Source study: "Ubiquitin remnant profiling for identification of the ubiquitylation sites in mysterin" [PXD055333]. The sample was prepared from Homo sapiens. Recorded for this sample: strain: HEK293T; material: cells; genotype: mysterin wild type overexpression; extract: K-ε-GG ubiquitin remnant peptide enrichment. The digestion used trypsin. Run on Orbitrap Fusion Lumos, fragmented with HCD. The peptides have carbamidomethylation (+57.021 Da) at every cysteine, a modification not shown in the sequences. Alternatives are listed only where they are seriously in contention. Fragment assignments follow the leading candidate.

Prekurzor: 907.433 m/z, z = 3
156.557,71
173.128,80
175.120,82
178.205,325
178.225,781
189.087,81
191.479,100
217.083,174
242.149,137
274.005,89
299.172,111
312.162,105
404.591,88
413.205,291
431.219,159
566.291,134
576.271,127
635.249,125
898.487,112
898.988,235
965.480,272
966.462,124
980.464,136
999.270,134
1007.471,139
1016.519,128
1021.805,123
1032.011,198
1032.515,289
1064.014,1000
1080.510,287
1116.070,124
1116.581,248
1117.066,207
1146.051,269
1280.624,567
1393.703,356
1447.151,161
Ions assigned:
* 175.120 = y1 +R
* 965.480 = y7
* 1080.510 = y8 +D
* 1280.624 = y10 +SI
* 1393.703 = y11 +I
* 1064.014 = y18++
* 217.083 = b2 +TD
* 431.219 = b4 +IT
* 966.462 = b9
* 1032.011 = y18-CH4SO++
* 413.205 = b4-H2O
* 576.271 = b5-H2O
* 189.087 = a2
* 635.249 = internal PAGFM(+15.99)D
* 1032.515 = y18-CH4SO++ isotope
Sequence: TDITYPAGFM(+15.99)DVISIDK(+114.04)TGENFR
Confidence: 0.90
Elemental formula: C119H182N30O41S
Cleavages seen: 9 of 22
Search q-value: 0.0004
Protein match: Small ribosomal subunit protein eS4, X isoform (RPS4X, P62701)
Location: 78-100
Order not shown by the fragments: T1-D2, I3-T4, P6-F9, M10-V12, S14-I15, K17-F22